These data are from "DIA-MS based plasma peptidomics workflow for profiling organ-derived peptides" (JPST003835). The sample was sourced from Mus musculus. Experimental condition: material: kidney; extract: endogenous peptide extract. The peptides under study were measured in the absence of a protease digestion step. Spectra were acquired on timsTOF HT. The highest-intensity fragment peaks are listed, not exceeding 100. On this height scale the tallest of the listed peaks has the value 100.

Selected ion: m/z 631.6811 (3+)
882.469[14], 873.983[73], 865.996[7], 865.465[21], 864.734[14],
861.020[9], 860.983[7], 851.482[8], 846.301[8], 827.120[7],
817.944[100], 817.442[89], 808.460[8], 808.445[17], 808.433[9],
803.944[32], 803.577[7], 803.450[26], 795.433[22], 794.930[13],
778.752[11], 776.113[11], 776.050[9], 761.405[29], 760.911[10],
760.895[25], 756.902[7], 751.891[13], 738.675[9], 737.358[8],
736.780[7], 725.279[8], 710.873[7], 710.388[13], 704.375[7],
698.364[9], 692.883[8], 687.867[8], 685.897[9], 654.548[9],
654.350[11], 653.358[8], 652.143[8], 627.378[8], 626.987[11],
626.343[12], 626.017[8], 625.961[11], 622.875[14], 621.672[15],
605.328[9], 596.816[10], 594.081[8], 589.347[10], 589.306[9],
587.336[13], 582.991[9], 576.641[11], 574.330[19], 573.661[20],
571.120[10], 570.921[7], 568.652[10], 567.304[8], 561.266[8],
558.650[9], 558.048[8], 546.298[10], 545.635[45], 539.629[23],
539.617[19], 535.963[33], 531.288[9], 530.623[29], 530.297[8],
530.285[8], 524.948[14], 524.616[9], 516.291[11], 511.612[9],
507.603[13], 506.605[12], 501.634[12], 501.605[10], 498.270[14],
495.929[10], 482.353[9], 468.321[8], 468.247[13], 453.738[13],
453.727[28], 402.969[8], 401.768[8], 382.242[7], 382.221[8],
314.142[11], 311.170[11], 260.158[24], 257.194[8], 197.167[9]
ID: GFKKQMADTGKLNTLLQ
Estimated confidence: very high
PTMs: none | Molecular formula: C83H141N23O25S | Mass error: +1.3 ppm | Share of listed intensity explained: 31% | Bonds covered: 9 of 16 | Source protein: Heterogeneous nuclear ribonucleoprotein U (Hnrnpu, Q8VEK3) | Position in protein: 517-533 | Species: Mus musculus | Neutral mass: 1892.021 Da
Ion assignments:
* 260.158 = y2+
* 453.727 = b8++
* 587.336 = y11++
* 589.347 = b5+
* 596.816 = b11++
* 626.017 = p-NH3+++
* 653.358 = b12++
* 710.388 = b13++
* 751.891 = b14-H2O++
* 760.895 = b14++
* 808.433 = b15-H2O++
* 817.442 = b15++
* 817.944 = b15++ M+1
* 865.465 = b16-NH3++
* 873.983 = b16++